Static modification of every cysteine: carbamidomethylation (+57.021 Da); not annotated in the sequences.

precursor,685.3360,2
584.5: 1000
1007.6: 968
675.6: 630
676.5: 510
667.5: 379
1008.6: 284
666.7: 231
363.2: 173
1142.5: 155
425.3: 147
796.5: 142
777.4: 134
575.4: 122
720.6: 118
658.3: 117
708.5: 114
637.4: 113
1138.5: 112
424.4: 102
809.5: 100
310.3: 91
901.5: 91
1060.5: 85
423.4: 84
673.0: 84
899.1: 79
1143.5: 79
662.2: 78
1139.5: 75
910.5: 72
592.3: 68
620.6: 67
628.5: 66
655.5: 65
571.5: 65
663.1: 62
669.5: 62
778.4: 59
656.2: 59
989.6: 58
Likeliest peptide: SDCPTTATLIYK
Confidence: 0.99
PTMs: only the fixed ones
Intensity explained: 47%
Bonds covered: 8 of 11
Labelled peaks:
* 310.3 = y2
* 423.4 = y3
* 637.4 = y5
* 708.5 = y6
* 809.5 = y7
* 910.5 = y8
* 1007.6 = y9
* 584.5 = y10(2+)
* 363.2 = b3
* 662.2 = b6
* 1060.5 = b10
* 989.6 = y9-H2O
* 575.4 = y10-H2O(2+)
* 1008.6 = y9 M+1

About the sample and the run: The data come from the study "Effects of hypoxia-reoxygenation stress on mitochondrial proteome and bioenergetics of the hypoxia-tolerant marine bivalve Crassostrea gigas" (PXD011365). The sample was obtained from Magallana gigas. Sample conditions: material: gill mitochondria; extract: phosphoprotein-enriched mitochondrial proteins. Proteins were digested with trypsin. Peptide fragmentation: CID. Expect fragment mass errors of up to 0.5 m/z.